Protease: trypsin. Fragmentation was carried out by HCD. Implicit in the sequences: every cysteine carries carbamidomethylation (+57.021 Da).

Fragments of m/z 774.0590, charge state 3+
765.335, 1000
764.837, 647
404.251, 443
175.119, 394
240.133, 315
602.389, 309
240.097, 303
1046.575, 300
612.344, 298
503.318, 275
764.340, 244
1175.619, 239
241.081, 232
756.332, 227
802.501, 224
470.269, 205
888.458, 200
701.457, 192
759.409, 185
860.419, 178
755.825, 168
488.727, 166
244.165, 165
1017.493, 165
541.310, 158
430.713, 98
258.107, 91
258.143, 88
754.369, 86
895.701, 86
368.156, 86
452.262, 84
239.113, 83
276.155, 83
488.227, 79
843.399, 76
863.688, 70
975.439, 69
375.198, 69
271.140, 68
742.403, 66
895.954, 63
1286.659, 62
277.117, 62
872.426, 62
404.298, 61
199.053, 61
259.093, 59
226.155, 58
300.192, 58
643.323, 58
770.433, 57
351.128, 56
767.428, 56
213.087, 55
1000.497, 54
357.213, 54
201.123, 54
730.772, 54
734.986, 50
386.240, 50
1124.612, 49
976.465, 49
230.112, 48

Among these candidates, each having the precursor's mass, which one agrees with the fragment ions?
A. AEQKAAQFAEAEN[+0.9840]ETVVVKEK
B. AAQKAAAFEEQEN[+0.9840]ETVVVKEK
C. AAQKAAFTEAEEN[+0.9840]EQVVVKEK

Option: B; peptide: AAQKAAAFEEQEN[+0.9840]ETVVVKEK. In terms of matched b and y ions, the counts are 8 for A, 15 for B and 8 for C.

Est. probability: 99%
Annotation: y3 at 404.251, y5 at 602.389, y9 at 1046.575, b7 at 612.344, y4 at 503.318, y10 at 1175.619, y7 at 802.501, b5 at 470.269, b9 at 888.458, y6 at 701.457, b8 at 759.409, b10 at 1017.493, b6 at 541.310, y2-18 at 258.143, b5-18 at 452.262, y2 at 276.155, b3 at 271.140, y11-17 at 1286.659, internal-TVV at 300.192, internal-VKE at 357.213, y3-18 at 386.240